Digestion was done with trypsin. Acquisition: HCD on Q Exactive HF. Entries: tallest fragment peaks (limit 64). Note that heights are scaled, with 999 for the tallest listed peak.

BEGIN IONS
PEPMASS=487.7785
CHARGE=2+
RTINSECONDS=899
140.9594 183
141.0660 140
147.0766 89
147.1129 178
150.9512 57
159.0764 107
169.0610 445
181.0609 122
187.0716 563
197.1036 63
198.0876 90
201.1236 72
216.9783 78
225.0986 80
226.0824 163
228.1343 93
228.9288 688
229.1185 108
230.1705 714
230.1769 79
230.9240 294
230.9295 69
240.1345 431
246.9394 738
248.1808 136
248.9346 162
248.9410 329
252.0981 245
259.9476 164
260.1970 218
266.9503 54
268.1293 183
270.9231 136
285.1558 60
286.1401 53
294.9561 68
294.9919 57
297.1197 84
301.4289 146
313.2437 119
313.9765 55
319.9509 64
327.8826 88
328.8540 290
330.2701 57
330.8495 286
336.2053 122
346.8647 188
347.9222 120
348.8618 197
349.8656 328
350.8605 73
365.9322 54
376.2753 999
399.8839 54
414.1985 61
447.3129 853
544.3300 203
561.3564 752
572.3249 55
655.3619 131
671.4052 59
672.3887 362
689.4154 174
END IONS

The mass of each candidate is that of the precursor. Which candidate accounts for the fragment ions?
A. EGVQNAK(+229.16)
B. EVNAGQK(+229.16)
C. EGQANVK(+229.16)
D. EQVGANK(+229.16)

A, peptide EGVQNAK(+229.16). Ion types: b and y; matched: 7 for A, 4 for B, 2 for C and 3 for D.

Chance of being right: 98%
Annotation: 159.0764 a2 | 169.0610 b2-H2O | 187.0716 b2 | 230.1705 cleaved tag | 268.1293 b3-H2O | 285.1558 int. GVQ | 286.1401 b3 | 376.2753 y1 | 414.1985 b4 | 447.3129 y2 | 544.3300 y3-NH3 | 561.3564 y3 | 671.4052 y4-H2O | 672.3887 y4-NH3 | 689.4154 y4